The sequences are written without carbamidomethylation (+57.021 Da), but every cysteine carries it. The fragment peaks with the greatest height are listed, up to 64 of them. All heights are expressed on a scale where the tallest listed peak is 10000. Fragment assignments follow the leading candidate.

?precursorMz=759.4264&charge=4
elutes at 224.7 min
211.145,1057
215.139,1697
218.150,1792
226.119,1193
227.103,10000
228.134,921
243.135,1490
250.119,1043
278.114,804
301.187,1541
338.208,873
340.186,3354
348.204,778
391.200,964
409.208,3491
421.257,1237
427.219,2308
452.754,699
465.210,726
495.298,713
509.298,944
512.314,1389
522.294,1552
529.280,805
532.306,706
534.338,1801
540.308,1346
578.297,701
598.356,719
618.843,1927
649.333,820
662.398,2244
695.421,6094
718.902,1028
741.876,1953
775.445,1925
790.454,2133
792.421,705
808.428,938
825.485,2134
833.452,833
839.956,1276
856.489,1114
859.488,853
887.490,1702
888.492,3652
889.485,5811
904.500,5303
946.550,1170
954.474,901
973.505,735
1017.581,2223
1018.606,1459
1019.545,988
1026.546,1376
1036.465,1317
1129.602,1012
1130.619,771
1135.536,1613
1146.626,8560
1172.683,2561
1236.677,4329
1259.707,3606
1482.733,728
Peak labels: 218.150 y2, 532.306 y5, 792.421 y7, 889.485 y8, 1026.546 y9, 1236.677 y11, 618.843 y11²⁺, 718.902 y13²⁺, 775.445 y14²⁺, 839.956 y15²⁺, 888.492 y16²⁺, 421.257 b4, 534.338 b5, 662.398 b6, 790.454 b7, 904.500 b8, 452.754 b8²⁺, 1017.581 b9, 509.298 b9²⁺, 1146.626 b10, 1259.707 b11, 825.485 y8-CH4SO, 1172.683 y11-CH4SO, 856.489 y16-CH4SO²⁺, 1129.602 b10-NH3, 211.145 int(IP), 215.139 int(IT), 227.103 int(PE), 228.134 int(NI), 243.135 int(IE), 340.186 int(EIP), 348.204 int(PIH), 427.219 int(PEIS)
Peptide call: GLLHLQQNIEIPEISLPIHPM[+15.9949]ITNVAK
Assignment confidence: 0.99
PTMs: oxidation on M21
Chemical formula: C137H228N36O39S
Mass error: +2.6 ppm
Share of listed intensity explained: 67%
Backbone bonds with an ion: 17 of 26
Source protein: Cytoplasmic dynein 1 heavy chain 1 (DYNC1H1, Q14204)
Taxon: Homo sapiens
Neutral mass: 3033.676 Da
Order not fixed by the main ion series: G1-H4, S15-L16, P17-I18, M21-I22, T23-V25, A26-K27

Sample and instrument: The sample was taken from Homo sapiens. Precursors were fragmented using HCD.